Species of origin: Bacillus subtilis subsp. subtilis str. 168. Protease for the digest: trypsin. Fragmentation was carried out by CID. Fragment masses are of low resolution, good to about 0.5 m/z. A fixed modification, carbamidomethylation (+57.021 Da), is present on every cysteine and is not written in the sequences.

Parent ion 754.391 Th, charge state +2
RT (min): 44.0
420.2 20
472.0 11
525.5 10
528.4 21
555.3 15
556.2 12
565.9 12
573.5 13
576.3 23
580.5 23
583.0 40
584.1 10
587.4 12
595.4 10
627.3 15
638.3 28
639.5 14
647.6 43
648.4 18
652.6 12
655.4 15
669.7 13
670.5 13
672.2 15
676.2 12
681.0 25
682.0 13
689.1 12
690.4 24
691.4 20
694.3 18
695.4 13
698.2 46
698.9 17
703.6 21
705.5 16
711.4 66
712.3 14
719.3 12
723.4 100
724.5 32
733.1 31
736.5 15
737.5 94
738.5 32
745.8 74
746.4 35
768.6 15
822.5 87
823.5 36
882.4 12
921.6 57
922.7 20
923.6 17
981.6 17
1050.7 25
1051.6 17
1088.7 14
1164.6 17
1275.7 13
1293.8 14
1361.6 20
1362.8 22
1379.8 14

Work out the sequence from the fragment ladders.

Neutral mass 1506.767 Da (precursor m/z 754.391, 2+).

Reading from the C-terminal end, the y series starts at water plus a proton (19.018):
y(n) 420.2: +401.2 = a gap that this step does not resolve
y(n) 576.3: +156.1 = R
y(n) 723.4: +147.1 = F
y(n) 822.5: +99.1 = V
y(n) 921.6: +99.1 = V
y(n) 1050.7: +129.1 = E
y(n) 1164.6: +113.9 = N
y(n) 1293.8: +129.2 = E
Taking the last y ion from MH+ leaves 214.0 = a gap that fits D + V, or L/I + T (order open)

b ions in order from the N-terminus, measured from a proton (1.007):
b(n) 587.4: +586.4 = a gap that this step does not resolve
b(n) 1088.7: +501.3 = a gap that this step does not resolve
b(n) 1361.6: +272.9 = a gap that fits C(+57.02) + L/I, or S + W (order open)
Gap between the last b ion and the whole peptide (MH+, less water): 128.2 = K/Q

The steps fix <gap 214.0>ENEVVFR<gap 272.9>(K/Q), where a mass stands for residues that they leave open.

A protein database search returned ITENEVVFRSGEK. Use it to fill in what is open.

214.0 Da is IT, whose residues add up to 214.132.
272.9 Da is SGE, whose residues add up to 273.096.
Its calculated mass is 1506.768 Da, and the precursor gives 1506.767.

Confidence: 0.99
Labelled peaks:
y4+: 420.2
y5+: 576.3
y10++: 583.0
b5+: 587.4
y11++: 647.6
y12++: 698.2
y6+: 723.4
y6+ 13C: 724.5
precursor-H2O++: 745.8
y7+: 822.5
y7+ 13C: 823.5
y8+: 921.6
y8+ 13C: 922.7
y9+: 1050.7
y9+ 13C: 1051.6
b9+: 1088.7
y10+: 1164.6
y11+: 1293.8
b12+: 1361.6